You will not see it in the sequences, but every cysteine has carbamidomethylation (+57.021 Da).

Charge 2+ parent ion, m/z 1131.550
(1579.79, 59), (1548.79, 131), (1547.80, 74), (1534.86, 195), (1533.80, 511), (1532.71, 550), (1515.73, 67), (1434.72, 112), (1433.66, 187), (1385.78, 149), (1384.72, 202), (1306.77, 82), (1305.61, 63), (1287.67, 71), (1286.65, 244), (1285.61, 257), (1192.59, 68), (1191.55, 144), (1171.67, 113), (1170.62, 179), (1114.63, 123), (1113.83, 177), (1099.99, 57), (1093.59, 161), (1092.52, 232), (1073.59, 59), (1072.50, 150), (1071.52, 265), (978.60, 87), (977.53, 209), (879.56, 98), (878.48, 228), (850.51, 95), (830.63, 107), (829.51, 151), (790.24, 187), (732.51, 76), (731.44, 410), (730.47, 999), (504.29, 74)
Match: [-17.0265]-QTLAATDGHVDVNQVPETLDR - strong
Modified residues: cyclisation to pyroglutamate on the N-terminus
Calculated mass: 2261.0924 Da
Share of listed intensity explained: 84%
Bond coverage: 9 of 20
Taxon: Mus musculus
Measured neutral mass: 2261.085 Da
Fragment matches:
504.29  y4
730.47  y6
731.44  y6 isotope
790.24  y14^2+
829.51  y7
850.51  a9
878.48  b9
879.56  b9 isotope
977.53  b10
978.60  b10 isotope
1071.52  y9
1072.50  y9 isotope
1092.52  b11
1093.59  b11 isotope
1170.62  y10
1171.67  y10 isotope
1191.55  b12
1192.59  b12 isotope
1285.61  y11
1286.65  y11 isotope
1305.61  b13
1384.72  y12
1385.78  y12 isotope
1433.66  b14
1434.72  b14 isotope
1515.73  b15-NH3
1532.71  b15
1533.80  b15 isotope

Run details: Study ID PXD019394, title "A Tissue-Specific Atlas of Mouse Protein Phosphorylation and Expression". Sample origin: Mus musculus. Recorded for this sample: run type: fraction series; material: brain; extract: whole proteome, in-gel tryptic digest; fraction: 1. The digestion used trypsin. Note that the data were acquired on LTQ Orbitrap with CID fragmentation. Fragment tolerance: 0.5 m/z.